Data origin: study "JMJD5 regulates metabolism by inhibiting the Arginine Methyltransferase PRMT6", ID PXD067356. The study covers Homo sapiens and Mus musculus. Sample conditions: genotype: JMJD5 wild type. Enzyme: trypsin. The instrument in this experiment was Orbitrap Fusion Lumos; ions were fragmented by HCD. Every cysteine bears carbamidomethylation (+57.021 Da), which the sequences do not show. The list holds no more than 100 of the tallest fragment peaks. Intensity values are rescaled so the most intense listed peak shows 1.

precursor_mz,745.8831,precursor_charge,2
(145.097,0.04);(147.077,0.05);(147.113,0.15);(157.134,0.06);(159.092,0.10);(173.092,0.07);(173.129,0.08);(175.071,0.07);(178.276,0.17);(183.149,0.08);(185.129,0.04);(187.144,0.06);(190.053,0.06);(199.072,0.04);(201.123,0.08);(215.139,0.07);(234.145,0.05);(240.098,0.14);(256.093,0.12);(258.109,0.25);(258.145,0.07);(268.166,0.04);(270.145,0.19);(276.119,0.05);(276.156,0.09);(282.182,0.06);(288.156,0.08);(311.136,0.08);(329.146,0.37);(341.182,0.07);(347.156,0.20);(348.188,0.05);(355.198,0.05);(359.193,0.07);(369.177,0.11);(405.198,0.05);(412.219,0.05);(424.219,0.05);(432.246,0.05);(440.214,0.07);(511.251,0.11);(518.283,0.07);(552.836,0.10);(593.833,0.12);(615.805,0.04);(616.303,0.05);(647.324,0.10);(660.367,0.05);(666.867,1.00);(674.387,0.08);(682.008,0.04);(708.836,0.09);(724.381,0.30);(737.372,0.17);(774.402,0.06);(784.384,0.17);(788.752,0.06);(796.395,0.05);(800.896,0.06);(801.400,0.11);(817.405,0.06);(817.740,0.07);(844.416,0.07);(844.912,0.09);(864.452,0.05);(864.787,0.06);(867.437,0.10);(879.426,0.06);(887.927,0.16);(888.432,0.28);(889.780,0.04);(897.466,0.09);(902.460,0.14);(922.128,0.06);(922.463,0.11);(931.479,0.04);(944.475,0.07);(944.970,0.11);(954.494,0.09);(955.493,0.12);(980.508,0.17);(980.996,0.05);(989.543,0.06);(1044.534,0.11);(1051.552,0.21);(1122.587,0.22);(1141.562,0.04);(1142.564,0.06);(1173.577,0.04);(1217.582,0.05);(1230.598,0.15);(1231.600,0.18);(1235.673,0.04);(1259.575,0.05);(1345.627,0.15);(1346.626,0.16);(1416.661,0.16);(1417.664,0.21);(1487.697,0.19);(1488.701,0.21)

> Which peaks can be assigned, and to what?
y1 147.113
y2 234.145
y4 348.188
y7 796.395
y8 867.437
y10 1051.552
y11 1122.587
y12 1235.673
y13 2+ 666.867
b2 256.093
b3 369.177
b4 440.214
b5 511.251
b9 980.508
a3 341.182
a4 412.219
precursor-NH3 2+ 737.372
internal PLA 282.182

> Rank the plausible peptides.
- (carb)-DPLAALAREYGGSK - 90%